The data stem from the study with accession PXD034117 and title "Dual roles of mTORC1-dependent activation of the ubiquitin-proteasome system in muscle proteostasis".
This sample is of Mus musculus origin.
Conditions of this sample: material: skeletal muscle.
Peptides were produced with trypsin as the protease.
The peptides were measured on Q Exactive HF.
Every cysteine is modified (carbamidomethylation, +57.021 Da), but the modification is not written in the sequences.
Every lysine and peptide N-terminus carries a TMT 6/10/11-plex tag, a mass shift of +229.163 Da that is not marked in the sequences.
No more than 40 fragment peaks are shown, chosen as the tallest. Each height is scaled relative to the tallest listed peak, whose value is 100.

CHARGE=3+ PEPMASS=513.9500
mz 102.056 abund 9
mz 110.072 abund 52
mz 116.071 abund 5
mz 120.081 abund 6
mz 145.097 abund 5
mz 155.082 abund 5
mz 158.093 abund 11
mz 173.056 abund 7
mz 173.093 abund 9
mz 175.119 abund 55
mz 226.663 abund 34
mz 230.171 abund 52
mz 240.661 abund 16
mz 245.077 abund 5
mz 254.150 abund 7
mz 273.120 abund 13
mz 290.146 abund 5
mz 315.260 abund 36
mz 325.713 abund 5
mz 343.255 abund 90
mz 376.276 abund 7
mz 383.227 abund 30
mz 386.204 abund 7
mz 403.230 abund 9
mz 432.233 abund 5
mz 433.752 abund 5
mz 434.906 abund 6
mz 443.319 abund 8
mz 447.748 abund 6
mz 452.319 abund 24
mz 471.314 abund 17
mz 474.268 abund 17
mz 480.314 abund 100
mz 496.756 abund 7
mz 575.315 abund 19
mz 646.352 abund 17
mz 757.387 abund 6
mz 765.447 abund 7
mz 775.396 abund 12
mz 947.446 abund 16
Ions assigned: 175.119: y1 | 290.146: y2 | 403.230: y3 | 474.268: y4 | 575.315: y5 | 646.352: y6 | 775.396: y7 | 947.446: y9 | 343.255: b1 | 480.314: b2 | 240.661: b2(2+) | 325.713: b4(2+) | 765.447: b5 | 383.227: b5(2+) | 447.748: b6(2+) | 158.093: y1-17 | 273.120: y2-17 | 386.204: y3-17 | 757.387: y7-18 | 315.260: a1 | 452.319: a2 | 145.097: int AT-28 | 155.082: int AT-18 | 173.056: int GD | 173.093: int AT | 245.077: int DE | 102.056: immonium E | 110.072: immonium H | 230.171: intact tag
Plausible peptides:
#1 LHIGDEATALDR	99%
PTMs: only the fixed ones
Calculated monoisotopic mass: 1538.8256 Da
Precursor mass error: +1.7 ppm
Protein: Dual specificity phosphatase 29 (Dusp29, Q8BK84)
Residues: 61-72
Species: Mus musculus